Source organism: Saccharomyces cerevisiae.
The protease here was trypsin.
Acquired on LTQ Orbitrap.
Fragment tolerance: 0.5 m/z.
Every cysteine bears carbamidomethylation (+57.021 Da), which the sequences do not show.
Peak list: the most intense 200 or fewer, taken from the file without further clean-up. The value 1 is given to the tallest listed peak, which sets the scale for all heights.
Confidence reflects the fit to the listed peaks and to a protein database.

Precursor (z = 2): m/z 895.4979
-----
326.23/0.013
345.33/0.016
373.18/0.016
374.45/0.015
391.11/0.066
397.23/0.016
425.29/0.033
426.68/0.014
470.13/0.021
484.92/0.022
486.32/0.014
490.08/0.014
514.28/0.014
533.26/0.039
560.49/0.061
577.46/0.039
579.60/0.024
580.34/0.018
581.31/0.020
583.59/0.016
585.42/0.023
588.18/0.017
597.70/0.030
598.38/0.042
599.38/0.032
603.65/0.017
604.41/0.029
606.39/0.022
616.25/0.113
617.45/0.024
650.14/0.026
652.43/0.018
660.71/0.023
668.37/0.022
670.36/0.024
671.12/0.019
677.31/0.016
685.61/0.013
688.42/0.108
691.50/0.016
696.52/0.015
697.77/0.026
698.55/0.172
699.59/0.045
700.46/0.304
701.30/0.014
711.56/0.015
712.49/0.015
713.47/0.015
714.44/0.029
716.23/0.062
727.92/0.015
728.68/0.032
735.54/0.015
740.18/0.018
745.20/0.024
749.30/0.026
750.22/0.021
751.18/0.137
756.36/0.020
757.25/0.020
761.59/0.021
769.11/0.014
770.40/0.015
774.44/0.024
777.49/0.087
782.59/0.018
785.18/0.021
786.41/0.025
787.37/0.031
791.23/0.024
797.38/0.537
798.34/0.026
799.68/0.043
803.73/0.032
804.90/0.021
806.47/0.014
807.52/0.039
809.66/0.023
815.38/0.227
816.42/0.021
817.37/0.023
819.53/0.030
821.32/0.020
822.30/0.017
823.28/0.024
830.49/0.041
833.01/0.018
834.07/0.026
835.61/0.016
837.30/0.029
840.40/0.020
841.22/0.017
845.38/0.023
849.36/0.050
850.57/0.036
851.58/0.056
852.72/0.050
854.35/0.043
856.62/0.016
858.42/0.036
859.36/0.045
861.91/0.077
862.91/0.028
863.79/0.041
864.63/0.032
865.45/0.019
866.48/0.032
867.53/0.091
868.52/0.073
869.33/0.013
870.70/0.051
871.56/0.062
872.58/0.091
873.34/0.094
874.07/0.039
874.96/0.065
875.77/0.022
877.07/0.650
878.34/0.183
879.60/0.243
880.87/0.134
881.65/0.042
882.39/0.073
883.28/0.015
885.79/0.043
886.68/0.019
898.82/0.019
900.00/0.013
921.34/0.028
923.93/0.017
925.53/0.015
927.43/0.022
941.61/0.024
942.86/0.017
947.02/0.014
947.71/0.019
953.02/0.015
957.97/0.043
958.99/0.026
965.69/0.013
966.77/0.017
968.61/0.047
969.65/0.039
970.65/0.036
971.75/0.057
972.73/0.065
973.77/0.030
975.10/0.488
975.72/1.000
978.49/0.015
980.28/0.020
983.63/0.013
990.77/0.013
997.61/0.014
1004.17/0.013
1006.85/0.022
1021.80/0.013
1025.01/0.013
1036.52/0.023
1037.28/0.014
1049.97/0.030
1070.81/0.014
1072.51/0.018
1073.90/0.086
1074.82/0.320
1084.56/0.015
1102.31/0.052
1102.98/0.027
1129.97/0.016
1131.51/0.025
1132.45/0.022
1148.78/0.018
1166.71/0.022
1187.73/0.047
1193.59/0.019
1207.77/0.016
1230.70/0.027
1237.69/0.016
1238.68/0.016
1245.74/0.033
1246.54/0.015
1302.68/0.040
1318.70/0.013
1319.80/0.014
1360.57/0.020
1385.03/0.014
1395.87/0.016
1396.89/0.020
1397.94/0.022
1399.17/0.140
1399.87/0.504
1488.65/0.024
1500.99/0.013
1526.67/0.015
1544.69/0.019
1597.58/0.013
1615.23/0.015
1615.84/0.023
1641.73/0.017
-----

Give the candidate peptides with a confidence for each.
AFATPDIVPALQSQVAR(+6)
How sure: 99%

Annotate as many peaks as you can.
[(391.11, "b4"), (470.13, "b5-H2O"), (688.42, "a7"), (698.55, "b7-H2O"), (699.59, "b7-H2O M+1"), (700.46, "y13^2+"), (716.23, "b7"), (751.18, "y14^2+"), (777.49, "y15-H2O^2+"), (797.38, "b8-H2O"), (798.34, "b8-H2O M+1"), (807.52, "y7"), (815.38, "b8"), (816.42, "b8 M+1"), (878.34, "y8"), (975.72, "y9"), (1074.82, "y10"), (1187.73, "y11"), (1302.68, "y12"), (1399.87, "y13")]

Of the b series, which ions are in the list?
b4, b7 and b8.

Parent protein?
Large ribosomal subunit protein uL1m (MRPL1, Q04599), residues 171 to 187.